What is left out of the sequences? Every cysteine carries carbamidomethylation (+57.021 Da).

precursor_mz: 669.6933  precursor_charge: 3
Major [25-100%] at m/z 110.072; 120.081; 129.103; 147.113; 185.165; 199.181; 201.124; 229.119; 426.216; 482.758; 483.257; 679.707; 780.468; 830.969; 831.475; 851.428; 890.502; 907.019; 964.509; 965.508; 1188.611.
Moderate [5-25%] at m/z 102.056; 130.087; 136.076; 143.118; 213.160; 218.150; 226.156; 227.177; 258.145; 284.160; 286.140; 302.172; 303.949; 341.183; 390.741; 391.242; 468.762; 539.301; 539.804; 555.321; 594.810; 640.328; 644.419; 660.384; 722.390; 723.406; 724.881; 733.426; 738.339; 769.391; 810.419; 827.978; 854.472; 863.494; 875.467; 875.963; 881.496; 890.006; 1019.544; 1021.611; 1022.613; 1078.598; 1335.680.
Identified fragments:
y2-NH3 201.124
y1-H2O 129.103
immonium F 120.081
y1 147.113
y11 1188.611
y12 1335.680
y13^2 724.881
y16^2 13C 875.963
internal ITS-H2O 284.160
y1-NH3 130.087
b3 258.145
internal ITS 302.172
y2 218.150
y16^2 875.467
immonium E 102.056
y11^2 594.810
b4-H2O 341.183
Matches: {"SGITSLLFGEDDLEALKAK": "90%"}
Modified residues: none; Elemental formula: C89H147N21O31; Theoretical neutral mass: 2006.0572 Da; Explained intensity: 31%; Source protein: Small G protein signaling modulator 3 (Sgsm3, Q8VCZ6); Position in protein: 406-424
Probably mixed in: KLHDEDLLLVEGMSVPKDEAVGALHLIQAAK/5 at m/z 668.77, with b6 738.339, y7 780.468, b7 851.428, b8 964.509, y10 1021.611

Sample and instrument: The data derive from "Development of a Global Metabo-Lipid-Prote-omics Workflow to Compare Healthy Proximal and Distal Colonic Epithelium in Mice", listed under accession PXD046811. The biological material was derived from Mus musculus. The sample: genotype: wild type; health: healthy. For digestion, trypsin was used. Measured on Q Exactive HF-X (HCD).